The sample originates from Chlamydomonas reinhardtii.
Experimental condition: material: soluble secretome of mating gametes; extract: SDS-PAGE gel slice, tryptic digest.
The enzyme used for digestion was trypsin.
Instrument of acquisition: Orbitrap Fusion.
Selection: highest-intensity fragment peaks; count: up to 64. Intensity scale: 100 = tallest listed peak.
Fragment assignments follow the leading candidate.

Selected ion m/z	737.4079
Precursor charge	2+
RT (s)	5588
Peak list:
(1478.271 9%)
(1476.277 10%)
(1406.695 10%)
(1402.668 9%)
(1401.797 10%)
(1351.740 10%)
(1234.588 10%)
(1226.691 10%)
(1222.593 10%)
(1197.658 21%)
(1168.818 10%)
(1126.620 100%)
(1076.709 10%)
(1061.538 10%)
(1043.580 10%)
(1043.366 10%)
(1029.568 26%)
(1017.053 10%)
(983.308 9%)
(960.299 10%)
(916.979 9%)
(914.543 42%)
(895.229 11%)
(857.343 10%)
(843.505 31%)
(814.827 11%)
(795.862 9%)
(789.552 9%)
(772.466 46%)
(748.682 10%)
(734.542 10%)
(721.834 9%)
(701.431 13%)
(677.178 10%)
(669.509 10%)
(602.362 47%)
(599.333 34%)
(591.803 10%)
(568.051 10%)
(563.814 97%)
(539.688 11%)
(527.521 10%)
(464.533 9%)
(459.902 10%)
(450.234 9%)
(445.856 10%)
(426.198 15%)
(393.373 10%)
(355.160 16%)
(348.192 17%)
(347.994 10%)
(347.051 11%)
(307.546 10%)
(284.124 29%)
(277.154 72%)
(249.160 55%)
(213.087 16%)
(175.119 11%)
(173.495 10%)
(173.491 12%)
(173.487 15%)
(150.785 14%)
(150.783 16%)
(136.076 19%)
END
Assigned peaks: 1126.62 is y11, 563.81 is y11²⁺, 277.15 is b2, 249.16 is a2, 602.36 is y5, 772.47 is y7, 914.54 is y9, 599.33 is y12²⁺, 843.51 is y8, 284.12 is int. APD, 1029.57 is y10, 1197.66 is y12, 136.08 is Y immonium, 348.19 is b3, 213.09 is int. PD, 355.16 is int. APDA, 426.20 is int. PDAAA, 701.43 is y6, 175.12 is y1
Peptide call: YLAPDAAAVSQLVR - almost certain
PTMs: none | Molecular formula: C66H108N18O20 | Calculated monoisotopic mass: 1472.7987 Da | Precursor error: +1.7 ppm | Intensity explained: 61% | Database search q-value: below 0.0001 | Observed mass: 1472.801 Da | Order taken from the database: Y1-L2, S10-V13